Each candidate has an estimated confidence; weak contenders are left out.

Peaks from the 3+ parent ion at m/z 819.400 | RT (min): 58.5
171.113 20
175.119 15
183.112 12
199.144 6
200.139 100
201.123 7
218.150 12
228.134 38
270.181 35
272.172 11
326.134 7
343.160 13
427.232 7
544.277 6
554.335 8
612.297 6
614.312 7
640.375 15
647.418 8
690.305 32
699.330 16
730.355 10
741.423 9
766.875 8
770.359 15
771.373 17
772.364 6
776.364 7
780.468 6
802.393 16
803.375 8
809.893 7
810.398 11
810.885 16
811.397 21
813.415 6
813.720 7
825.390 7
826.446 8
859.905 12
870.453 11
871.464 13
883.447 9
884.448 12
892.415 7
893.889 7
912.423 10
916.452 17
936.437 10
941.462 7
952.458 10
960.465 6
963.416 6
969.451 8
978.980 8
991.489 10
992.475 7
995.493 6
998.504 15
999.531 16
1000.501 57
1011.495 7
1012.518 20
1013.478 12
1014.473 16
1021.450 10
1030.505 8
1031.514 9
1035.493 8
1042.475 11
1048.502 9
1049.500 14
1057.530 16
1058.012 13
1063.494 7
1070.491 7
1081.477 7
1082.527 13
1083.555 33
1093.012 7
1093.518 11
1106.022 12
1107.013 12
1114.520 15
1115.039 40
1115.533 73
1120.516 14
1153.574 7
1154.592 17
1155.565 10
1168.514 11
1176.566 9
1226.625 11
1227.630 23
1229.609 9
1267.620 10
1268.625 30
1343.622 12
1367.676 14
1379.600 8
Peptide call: NIDNPAIADIYTEHAHQVVVAK plus a calcium ion in place of two protons (+37.947 Da), site not determined [weak, 40%]; another sequence or form [weak, 60%]
Assigned peaks: 218.150 = y2; 780.468 = y7; 1155.565 = y10; 766.875 = y13(2+); 859.905 = y15(2+); 916.452 = y16(2+); 1000.501 = y18(2+); 1057.530 = y19(2+); 1115.039 = y20(2+); 228.134 = b2; 343.160 = b3; 1070.491 = b19(2+); 201.123 = y2-17; 991.489 = y18-18(2+); 1048.502 = y19-18(2+); 1106.022 = y20-18(2+); 326.134 = b3-17; 200.139 = a2; 813.720 = parent-17(3+); 270.181 = internal VVA; 1115.533 = y20(2+) isotope

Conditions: Biological source: Mus musculus. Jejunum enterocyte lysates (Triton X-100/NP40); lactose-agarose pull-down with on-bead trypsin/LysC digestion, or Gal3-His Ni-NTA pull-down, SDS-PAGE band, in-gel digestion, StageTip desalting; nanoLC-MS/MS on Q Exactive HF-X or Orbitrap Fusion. Conditions of this sample: strain: C57BL/6; material: jejunum enterocytes. The peptides result from digestion with trypsin. Fragmentation technique: HCD.